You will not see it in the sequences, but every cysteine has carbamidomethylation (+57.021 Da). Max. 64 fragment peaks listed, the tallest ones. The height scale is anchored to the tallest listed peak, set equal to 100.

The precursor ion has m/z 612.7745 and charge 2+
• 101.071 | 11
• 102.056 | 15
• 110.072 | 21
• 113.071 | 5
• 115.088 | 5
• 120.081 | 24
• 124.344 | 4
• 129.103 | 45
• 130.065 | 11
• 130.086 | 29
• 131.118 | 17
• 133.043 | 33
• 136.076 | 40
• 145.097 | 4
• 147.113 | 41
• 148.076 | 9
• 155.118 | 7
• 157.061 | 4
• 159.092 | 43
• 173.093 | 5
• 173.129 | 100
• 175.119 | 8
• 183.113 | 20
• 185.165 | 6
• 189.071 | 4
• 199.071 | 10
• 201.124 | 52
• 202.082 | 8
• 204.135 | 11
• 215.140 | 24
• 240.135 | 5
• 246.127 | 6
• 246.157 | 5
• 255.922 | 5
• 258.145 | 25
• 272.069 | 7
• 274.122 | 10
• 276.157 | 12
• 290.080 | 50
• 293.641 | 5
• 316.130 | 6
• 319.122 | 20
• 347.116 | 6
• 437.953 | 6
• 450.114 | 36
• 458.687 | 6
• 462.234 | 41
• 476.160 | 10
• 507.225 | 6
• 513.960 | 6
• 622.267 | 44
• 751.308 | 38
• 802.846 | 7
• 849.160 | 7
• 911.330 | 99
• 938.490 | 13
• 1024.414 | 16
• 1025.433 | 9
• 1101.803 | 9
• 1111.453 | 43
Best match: ISLCECWEK - 0.99
Modified residues: only the fixed ones
Formula: C52H81N13O17S2
Precursor mass error: +2.4 ppm
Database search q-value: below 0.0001
Protein: Formate--tetrahydrofolate ligase (fhs, A0A0B7GWW1)
Measured neutral mass: 1223.534 Da
Order not fixed by the main ion series: none
What each peak is: 102.056 = imm(E), 129.103 = y1-H2O, 130.086 = y1-NH3, 133.043 = imm(C(cam)), 147.113 = y1, 159.092 = imm(W), 173.129 = a2, 183.113 = b2-H2O, 201.124 = b2, 246.127 = internal-LC-CO, 258.145 = y2-H2O, 272.069 = internal-CE-H2O, 274.122 = internal-LC, 276.157 = y2, 290.080 = internal-CE, 316.130 = internal-WE, 319.122 = internal-CW-CO, 347.116 = internal-CW, 450.114 = internal-CEC, 462.234 = y3, 476.160 = internal-ECW, 622.267 = y4, 751.308 = y5, 911.330 = y6, 1024.414 = y7, 1111.453 = y8

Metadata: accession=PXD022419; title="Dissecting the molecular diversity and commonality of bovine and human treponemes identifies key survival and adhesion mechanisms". Recorded for this sample: material: cell pellet. Proteins were subjected to digestion with trypsin. For these measurements the instrument was Q Exactive.